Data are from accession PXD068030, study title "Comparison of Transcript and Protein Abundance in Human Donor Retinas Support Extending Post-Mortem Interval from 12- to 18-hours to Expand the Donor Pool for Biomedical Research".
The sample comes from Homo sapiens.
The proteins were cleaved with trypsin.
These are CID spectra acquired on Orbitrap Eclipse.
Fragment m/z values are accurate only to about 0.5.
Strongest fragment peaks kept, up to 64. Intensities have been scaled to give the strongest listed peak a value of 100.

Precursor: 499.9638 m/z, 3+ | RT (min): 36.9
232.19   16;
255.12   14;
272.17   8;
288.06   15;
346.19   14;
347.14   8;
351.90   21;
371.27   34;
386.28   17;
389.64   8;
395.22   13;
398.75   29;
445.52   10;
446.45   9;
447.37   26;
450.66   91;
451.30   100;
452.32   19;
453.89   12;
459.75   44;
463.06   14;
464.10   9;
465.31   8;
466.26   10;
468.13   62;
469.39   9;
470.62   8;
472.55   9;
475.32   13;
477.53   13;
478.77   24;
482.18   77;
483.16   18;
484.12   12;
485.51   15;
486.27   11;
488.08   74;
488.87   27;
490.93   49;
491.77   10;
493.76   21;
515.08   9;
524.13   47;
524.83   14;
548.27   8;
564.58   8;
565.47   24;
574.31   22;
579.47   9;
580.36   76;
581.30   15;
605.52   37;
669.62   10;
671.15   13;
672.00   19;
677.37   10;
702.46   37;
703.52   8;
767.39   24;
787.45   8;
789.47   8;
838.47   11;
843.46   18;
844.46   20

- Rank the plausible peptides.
  (tmtpro)-GIVQSEEK(tmtpro)
Conf.: very strong
Other contenders: n/a

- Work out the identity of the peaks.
  351.90: b4^2
395.22: b5^2
398.75: y4^2
447.37: a2
450.66: b6-H2O^2
451.30: y1
452.32: y1+i
459.75: b6^2
463.06: y5^2
475.32: b2
524.13: b7^2
574.31: b3
580.36: y2
581.30: y2+i
702.46: b4
703.52: b4+i
789.47: b5

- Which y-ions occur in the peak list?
  y1, y2, y4 and y5.

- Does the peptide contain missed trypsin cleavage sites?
  None were missed.